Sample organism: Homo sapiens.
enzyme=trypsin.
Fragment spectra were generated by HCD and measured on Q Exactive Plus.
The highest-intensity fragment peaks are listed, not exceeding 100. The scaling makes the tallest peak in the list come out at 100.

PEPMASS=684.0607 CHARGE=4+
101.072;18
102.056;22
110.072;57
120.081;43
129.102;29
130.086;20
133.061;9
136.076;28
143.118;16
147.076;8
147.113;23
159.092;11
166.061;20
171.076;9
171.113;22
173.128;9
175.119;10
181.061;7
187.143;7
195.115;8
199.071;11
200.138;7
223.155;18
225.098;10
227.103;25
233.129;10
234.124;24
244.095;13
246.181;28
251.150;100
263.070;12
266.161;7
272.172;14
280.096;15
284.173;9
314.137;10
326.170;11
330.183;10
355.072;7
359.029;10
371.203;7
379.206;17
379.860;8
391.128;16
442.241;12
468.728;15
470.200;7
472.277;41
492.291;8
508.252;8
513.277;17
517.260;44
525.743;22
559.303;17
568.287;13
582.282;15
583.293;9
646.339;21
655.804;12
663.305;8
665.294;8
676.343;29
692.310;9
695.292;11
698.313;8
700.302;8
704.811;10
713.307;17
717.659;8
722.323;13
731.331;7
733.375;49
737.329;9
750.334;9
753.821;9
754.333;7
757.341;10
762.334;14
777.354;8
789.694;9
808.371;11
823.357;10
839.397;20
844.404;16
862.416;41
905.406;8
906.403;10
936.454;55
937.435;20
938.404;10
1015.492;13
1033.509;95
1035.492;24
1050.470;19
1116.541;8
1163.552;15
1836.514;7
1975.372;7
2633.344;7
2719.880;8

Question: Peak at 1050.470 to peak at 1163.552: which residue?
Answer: The spacing comes out at 113.082. That corresponds to leucine or isoleucine (L/I), residue mass 113.084.

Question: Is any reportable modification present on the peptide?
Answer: Yes, as follows: oxidation on M11 and oxidation on M14.

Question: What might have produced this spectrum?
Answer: IGDWQHAQNIM[+15.9949]DQM[+15.9949]PPYYAASHK, 99%

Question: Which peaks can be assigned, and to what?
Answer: 147.113: y1 +K; 284.173: y2 +H; 371.203: y3 +S; 442.241: y4 +A; 513.277: y5 +A; 676.343: y6 +Y; 839.397: y7 +Y; 936.454: y8 +P; 1033.509: y9 +P; 517.260: y9++; 171.113: b2 +IG; 737.329: b6; 808.371: b7 +A; 468.728: b8++ +Q; 1050.470: b9 +N; 525.743: b9++; 1163.552: b10 +I; 582.282: b10++; 655.804: b11++ +M[+15.9949]; 713.307: b12++ +D; 777.354: b13++ +Q; 129.102: y1-H2O; 130.086: y1-NH3; 266.161: y2-H2O; 1015.492: y9-H2O; 508.252: y9-H2O++; 1116.541: y10-CH4SO; 704.811: b12-NH3++; 143.118: a2; 391.128: int M[+15.9949]DQ; 101.072: immonium Q; 110.072: immonium H; 136.076: immonium Y; 159.092: immonium W

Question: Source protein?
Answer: THO complex subunit 2 (THOC2, Q8NI27), residues 355 to 377.

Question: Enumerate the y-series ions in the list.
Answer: y1, y2, y3, y4, y5, y6, y7, y8 and y9.